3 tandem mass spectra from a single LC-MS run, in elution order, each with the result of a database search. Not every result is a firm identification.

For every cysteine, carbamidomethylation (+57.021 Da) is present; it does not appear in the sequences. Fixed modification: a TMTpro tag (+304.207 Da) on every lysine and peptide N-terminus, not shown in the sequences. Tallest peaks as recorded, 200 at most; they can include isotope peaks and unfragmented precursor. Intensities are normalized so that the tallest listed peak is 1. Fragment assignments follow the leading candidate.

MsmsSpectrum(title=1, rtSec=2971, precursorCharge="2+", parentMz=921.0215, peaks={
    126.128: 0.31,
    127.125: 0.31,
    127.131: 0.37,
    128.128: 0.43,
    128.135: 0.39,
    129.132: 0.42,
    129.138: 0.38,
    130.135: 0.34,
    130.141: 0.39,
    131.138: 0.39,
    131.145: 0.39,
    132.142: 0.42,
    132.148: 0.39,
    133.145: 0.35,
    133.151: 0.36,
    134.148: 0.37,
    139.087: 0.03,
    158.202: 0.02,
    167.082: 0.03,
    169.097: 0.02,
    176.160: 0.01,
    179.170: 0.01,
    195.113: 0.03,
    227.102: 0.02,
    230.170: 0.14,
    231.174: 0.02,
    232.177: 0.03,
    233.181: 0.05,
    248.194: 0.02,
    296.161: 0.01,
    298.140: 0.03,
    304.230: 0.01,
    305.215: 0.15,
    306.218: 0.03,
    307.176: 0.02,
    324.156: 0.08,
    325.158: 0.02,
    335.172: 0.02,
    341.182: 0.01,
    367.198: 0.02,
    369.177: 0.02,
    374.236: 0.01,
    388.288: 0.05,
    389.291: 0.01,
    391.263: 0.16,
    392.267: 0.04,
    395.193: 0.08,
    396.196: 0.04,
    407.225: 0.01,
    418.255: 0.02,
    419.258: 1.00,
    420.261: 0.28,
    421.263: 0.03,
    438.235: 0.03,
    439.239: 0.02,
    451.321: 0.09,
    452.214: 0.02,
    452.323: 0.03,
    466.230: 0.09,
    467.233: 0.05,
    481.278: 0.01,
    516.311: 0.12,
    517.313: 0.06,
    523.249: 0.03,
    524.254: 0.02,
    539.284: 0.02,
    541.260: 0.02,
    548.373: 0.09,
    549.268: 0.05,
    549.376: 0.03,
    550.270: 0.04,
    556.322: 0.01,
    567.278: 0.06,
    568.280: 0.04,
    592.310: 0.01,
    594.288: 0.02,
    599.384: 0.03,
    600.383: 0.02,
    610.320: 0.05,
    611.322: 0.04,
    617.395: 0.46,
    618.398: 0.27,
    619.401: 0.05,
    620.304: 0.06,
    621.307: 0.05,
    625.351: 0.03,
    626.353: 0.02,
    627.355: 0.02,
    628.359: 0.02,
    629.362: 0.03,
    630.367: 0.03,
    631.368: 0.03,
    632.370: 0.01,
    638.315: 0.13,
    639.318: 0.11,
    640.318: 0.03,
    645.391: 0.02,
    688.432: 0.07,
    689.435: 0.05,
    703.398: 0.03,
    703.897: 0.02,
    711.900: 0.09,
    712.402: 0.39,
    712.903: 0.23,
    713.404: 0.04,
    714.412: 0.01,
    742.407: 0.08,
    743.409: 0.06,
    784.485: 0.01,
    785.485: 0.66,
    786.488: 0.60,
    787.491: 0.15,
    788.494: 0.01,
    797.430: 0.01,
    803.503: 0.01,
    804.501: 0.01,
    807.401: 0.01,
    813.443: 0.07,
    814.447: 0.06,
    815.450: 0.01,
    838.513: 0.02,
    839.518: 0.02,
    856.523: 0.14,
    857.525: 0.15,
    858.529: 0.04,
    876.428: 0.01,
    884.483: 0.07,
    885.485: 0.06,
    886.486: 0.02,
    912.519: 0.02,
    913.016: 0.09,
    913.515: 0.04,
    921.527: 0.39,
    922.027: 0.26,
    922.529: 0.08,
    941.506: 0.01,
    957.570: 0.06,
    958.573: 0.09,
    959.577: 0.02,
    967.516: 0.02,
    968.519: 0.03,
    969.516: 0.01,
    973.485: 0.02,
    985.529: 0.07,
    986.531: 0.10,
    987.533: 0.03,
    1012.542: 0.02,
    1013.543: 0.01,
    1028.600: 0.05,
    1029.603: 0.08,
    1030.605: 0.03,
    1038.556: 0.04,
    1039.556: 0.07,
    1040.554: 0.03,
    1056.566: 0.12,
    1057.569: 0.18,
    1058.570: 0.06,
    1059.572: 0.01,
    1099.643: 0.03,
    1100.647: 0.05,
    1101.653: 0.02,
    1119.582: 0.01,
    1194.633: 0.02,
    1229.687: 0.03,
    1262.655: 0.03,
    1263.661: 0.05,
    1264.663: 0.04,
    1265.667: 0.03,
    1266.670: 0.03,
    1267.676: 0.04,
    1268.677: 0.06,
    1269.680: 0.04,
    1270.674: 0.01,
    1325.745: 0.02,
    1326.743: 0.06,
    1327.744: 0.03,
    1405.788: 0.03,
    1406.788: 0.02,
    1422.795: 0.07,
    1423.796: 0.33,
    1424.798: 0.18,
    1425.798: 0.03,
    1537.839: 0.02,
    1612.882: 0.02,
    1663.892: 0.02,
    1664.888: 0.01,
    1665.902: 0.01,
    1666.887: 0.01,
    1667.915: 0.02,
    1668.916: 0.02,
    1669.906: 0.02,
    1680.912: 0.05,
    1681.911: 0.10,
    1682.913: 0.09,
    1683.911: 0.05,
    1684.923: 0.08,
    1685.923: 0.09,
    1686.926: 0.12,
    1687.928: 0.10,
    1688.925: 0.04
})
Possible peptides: no peptide assigned
Measured neutral mass: 1840.028 Da

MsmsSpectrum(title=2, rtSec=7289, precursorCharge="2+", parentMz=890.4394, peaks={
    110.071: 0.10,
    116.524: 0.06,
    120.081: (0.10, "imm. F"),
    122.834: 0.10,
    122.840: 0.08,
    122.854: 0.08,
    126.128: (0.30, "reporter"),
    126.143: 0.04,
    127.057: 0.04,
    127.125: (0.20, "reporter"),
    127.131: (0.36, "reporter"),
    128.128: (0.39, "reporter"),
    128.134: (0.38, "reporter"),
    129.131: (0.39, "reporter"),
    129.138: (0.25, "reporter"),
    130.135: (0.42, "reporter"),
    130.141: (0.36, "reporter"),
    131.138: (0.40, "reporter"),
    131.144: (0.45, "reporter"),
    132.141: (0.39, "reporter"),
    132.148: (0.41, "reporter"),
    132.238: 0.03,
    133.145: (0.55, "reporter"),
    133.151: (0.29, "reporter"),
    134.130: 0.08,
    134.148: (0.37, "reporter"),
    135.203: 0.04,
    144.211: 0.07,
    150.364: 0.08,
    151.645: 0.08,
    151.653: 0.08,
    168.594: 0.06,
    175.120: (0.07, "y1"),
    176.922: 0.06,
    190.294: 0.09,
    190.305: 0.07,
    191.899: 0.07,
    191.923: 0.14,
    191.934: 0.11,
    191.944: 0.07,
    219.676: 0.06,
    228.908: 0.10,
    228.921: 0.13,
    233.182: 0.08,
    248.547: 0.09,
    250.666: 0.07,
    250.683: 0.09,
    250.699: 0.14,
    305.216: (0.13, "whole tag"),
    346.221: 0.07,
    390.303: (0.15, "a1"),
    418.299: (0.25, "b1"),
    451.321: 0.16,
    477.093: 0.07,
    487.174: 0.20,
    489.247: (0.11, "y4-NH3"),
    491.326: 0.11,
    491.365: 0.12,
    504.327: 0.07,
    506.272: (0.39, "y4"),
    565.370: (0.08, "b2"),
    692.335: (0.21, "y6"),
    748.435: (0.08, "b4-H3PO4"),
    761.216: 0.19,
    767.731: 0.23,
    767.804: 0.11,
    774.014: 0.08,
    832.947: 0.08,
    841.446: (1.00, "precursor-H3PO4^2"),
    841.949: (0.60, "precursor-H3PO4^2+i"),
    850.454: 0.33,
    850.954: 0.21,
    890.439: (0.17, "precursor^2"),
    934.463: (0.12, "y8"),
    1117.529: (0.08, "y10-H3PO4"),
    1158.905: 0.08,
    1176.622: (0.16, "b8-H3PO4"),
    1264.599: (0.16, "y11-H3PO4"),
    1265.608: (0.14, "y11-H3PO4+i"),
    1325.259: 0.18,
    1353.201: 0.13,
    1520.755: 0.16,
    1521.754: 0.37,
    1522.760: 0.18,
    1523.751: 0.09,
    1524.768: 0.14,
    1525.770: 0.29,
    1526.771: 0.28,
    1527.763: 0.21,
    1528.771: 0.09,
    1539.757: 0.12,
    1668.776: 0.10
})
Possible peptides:
  IFNS(ph)LEGEPSFR, probable
Mods: phosphorylation on S4
Formula: C71[13C]7H120N17[15N]2O26P
Measured neutral mass: 1778.864 Da

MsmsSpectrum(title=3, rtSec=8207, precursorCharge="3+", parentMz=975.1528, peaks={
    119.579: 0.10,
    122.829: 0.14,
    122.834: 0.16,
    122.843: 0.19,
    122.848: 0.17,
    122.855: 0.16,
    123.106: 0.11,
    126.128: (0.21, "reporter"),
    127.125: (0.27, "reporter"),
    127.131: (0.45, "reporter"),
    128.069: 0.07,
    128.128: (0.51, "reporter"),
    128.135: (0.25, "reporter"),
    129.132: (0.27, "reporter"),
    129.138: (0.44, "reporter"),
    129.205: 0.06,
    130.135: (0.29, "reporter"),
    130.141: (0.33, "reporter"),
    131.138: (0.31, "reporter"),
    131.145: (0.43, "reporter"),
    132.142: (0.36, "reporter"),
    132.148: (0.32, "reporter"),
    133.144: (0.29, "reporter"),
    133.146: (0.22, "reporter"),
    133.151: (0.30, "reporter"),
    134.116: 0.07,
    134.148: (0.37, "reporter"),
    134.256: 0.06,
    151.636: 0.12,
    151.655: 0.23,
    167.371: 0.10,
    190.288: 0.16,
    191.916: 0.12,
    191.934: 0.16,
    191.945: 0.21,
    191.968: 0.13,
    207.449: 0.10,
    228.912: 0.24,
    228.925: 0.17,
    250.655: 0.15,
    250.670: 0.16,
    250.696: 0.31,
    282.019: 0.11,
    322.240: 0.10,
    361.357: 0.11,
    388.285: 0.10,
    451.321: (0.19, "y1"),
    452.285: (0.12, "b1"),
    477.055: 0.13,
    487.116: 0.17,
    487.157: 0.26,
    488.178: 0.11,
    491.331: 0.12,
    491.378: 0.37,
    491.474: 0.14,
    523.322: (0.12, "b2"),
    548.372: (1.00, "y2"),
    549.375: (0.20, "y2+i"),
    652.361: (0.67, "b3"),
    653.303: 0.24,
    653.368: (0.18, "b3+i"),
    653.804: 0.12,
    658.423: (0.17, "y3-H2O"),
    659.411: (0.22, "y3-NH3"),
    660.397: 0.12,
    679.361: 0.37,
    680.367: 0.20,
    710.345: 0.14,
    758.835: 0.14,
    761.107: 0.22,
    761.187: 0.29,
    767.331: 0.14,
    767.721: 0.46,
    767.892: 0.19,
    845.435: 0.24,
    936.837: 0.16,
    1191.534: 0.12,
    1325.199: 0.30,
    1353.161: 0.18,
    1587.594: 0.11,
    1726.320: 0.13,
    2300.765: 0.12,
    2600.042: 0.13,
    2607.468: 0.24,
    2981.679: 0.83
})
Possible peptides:
  FAEPDS(ph)EENILFEENVQPK, probable
Mods: phosphorylation on S6
Formula: C115[13C]14H198N25[15N]4O45P
Measured neutral mass: 2922.437 Da

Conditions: Taxon: Mus musculus. Recorded for this sample: material: whole brain; time: postnatal day 21; extract: phosphopeptide immunoaffinity enrichment. Digestion of the proteins employed trypsin. The peptide ions were fragmented by HCD; the mass spectrometer was Orbitrap Fusion.